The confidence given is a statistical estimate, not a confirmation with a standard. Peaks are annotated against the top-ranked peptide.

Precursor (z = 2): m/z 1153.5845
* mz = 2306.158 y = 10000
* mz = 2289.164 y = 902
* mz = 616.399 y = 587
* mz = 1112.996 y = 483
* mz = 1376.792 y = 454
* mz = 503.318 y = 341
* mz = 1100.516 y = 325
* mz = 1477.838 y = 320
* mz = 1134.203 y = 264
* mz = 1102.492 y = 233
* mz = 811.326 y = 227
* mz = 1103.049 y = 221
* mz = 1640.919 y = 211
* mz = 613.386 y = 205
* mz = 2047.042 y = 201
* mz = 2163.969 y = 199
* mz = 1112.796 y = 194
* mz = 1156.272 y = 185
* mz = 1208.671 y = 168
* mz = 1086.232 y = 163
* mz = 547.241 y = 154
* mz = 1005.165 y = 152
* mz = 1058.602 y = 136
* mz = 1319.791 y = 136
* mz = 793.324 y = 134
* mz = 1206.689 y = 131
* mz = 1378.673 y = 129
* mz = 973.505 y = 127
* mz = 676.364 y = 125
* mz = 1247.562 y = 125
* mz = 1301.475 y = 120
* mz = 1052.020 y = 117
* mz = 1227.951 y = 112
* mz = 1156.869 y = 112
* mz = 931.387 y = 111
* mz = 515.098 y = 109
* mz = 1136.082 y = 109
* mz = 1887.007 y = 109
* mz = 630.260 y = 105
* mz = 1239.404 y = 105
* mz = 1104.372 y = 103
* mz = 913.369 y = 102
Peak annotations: no ion series assigned
Interpretation: none found
Neutral mass: 2305.154 Da

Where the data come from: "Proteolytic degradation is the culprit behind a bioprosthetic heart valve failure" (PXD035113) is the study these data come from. Sampled organism(s): Homo sapiens. Digestion was done with trypsin. The peptides were measured on maXis.